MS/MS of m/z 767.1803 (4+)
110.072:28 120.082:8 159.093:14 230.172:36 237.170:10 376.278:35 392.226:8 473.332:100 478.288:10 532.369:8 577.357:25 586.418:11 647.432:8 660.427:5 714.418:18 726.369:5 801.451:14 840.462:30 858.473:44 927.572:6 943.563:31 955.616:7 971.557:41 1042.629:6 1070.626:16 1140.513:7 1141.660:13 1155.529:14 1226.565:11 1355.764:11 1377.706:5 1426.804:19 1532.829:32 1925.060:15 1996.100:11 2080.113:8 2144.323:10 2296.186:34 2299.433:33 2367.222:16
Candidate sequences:
#1 [TMT6plex]-FTVHSGLVAPLDRENVDTDAIIPK[TMT6plex] (confident)
Mods: a TMT 6/10/11-plex tag on the N-terminus and a TMT 6/10/11-plex tag on K24; Matched intensity: 74%; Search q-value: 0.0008; Source protein: 3-isopropylmalate dehydratase small subunit (leuD, Q0K8G9); Position in protein: 4-27; Protein's organism: Cupriavidus necator; Precursor neutral mass: 3064.692 Da
What each peak is:
110.072,imm H
120.082,imm F
230.172,whole tag
237.170,y2^2+
376.278,y1
392.226,b5-H2O^2+
473.332,y2
478.288,b2
577.357,b3
586.418,y3
714.418,b4
801.451,b5
840.462,b6-H2O
858.473,b6
943.563,a7
971.557,b7
1042.629,a8
1070.626,b8
1141.660,b9
1925.060,y15
1996.100,y16
2080.113,b17
2296.186,b19
2367.222,b20

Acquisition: The specimen is from Cupriavidus necator H16. Sample details: strain: H16; material: cells. The digest was prepared with trypsin. Source instrument: Q Exactive. Processing: isotope clusters collapsed and converted to charge 1; other peaks left as measured.